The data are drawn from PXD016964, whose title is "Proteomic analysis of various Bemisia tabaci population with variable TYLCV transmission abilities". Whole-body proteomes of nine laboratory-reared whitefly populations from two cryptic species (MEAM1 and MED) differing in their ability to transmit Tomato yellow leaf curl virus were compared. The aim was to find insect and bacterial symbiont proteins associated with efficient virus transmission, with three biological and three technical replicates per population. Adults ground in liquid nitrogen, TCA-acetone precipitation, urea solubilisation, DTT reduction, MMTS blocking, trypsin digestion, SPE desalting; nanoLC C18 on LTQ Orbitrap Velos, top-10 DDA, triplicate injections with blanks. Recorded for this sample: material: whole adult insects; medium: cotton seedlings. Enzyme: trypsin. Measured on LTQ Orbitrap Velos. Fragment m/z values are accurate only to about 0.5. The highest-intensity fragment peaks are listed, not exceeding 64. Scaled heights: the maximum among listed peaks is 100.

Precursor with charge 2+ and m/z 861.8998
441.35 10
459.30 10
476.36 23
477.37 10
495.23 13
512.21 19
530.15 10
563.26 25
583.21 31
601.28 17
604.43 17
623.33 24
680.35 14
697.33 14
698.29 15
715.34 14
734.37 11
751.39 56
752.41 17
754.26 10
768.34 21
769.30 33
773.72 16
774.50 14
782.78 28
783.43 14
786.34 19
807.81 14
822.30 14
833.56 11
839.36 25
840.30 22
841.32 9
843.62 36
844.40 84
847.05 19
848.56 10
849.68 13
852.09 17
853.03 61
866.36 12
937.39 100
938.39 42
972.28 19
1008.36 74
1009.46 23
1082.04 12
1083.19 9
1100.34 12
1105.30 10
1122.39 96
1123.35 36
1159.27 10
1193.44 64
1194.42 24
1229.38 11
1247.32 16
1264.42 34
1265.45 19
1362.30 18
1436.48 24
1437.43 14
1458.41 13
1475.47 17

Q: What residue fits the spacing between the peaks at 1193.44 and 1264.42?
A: Here the gap is 70.98, a match for alanine (A) with its residue mass of 71.04.

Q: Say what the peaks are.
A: y4+ = 476.36 | y5+ +F = 623.33 | y6+ +Q = 751.39 | y7+ +D = 866.36 | y8+ +A = 937.39 | y9+ +A = 1008.36 | y10+ +N = 1122.39 | y11+ +A = 1193.44 | y12+ +A = 1264.42 | y14+ +GD = 1436.48 | y15++ +Q = 782.78 | y16++ +T = 833.56 | b6+ = 530.15 | b7+ +A = 601.28 | b8+ +N = 715.34 | b9+ +A = 786.34 | b11+ +AD = 972.28 | b12+ +Q = 1100.34 | b13+ +F = 1247.32 | b14+ +D = 1362.30 | b15+ +I = 1475.47 | y6-NH3+ = 734.37 | b6-H2O+ = 512.21 | b7-H2O+ = 583.21 | b8-H2O+ = 697.33 | b9-H2O+ = 768.34 | b10-H2O+ = 839.36 | b13-H2O+ = 1229.38 | b5+ or y4-NH3+ = 459.30 | parent-H2O++ = 853.03 | y4+ isotope = 477.37 | y6+ isotope = 752.41 | y8+ isotope = 938.39 | y9+ isotope = 1009.46 | y10+ isotope = 1123.35 | y11+ isotope = 1194.42 | y12+ isotope = 1265.45 | y14+ isotope = 1437.43

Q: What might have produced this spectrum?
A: GTQGDAANAADQFDITK (confidence 99%)

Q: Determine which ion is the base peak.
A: You are looking at y8+ at m/z 937.39, which corresponds to the last 8 residues (ADQFDITK), charge 1+.

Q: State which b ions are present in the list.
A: b6, b7, b8, b9, b11, b12, b13, b14 and b15.